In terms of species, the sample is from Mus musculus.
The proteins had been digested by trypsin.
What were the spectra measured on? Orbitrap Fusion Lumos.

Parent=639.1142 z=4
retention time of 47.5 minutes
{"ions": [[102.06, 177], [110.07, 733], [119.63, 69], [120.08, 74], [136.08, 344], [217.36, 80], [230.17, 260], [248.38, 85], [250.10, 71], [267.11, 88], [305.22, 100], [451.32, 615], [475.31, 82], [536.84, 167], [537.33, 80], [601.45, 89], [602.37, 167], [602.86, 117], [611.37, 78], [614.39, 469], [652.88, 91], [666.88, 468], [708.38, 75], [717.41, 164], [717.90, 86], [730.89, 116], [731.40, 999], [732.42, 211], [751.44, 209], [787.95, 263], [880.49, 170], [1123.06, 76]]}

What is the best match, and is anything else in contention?
[+304.2071]-K[+304.2071]FSTMEELVEHYK[+304.2071] - almost certain, 99%

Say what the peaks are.
451.32 is y1, 614.39 is y2, 751.44 is y3, 880.49 is y4, 536.84 is b4^2+, 602.37 is b5^2+, 666.88 is b6^2+, 731.40 is b7^2+, 787.95 is b8^2+, 267.11 is EH internal, 102.06 is imm. E, 110.07 is imm. H, 120.08 is imm. F, 136.08 is imm. Y, 305.22 is intact tag